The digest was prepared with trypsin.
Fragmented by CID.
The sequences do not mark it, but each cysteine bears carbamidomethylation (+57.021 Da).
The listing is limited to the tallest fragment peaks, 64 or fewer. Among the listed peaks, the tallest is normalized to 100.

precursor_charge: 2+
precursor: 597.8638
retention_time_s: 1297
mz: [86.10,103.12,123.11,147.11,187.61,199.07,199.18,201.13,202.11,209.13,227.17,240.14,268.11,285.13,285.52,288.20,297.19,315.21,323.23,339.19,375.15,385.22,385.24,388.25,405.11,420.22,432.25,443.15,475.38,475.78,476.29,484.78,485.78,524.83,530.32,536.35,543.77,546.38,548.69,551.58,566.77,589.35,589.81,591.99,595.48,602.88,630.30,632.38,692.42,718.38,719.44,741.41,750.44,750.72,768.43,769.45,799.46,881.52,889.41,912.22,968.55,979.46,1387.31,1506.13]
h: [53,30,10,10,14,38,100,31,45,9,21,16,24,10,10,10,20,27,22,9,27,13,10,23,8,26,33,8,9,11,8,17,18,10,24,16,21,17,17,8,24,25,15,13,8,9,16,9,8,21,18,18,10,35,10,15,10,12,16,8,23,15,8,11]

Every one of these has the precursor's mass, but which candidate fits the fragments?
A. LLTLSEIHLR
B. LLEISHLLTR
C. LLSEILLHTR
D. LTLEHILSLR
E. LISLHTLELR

Candidate E. Count of matched b and y ions: 4 for A, 3 for B, 4 for C, 1 for D and 7 for E.

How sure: firm
Peaks accounted for: 288.20 = y2 +LR, 530.32 = y4 +LE, 768.43 = y6 +HT, 881.52 = y7 +L, 968.55 = y8 +S, 484.78 = y8(2+), 227.17 = b2 +LI, 750.44 = y6-18, 432.25 = y7-18(2+), 475.78 = y8-18(2+), 199.18 = a2, 589.35 = parent-17(2+), 86.10 = immonium L/I